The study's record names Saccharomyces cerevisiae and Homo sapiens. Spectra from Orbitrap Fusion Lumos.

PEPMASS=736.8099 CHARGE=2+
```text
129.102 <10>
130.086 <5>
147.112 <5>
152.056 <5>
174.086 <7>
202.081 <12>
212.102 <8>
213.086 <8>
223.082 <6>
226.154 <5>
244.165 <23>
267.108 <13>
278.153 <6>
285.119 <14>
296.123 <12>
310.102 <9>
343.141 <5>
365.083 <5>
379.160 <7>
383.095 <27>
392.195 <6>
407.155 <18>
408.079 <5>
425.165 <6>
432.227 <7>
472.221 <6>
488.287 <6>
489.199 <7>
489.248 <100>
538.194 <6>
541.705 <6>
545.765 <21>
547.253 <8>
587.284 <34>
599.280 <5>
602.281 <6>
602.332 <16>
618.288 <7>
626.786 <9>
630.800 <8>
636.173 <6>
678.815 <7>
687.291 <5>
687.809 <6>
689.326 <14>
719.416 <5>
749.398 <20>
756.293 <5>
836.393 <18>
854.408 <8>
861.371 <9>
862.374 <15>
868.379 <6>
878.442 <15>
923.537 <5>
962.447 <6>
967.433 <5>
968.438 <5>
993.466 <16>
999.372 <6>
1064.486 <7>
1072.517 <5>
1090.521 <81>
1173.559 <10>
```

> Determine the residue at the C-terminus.
K, that is, lysine.

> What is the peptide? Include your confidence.
NST[+79.9663]PDEFLPNMK 95%

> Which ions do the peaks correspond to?
489.248,y4
1090.521,y9
587.284,y10-H3PO4++
383.095,b3
545.765,y9++
749.398,y6
993.466,y8
602.332,y5
878.442,y7
285.119,b3-H3PO4
202.081,b2
129.102,y1-H2O
1173.559,y10-H3PO4
213.086,int. PD
630.800,y11-H3PO4++
212.102,int. PN
174.086,a2
489.199,int. PDEF
278.153,y2
602.281,int. PDEFL
392.195,y3
472.221,y4-NH3
147.112,y1
343.141,int. PNM
1072.517,y9-H2O
365.083,b3-H2O
130.086,y1-NH3

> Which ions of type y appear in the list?
y1, y2, y3, y4, y5, y6, y7, y8 and y9.

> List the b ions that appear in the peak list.
b2 and b3.

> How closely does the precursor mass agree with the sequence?
Referenced to the computed m/z of 736.8100, the error is -0.1 ppm.

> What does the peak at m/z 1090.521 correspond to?
The peak at m/z 1090.521 is assigned to y9, which represents the last 9 residues (PDEFLPNMK), charge 1+.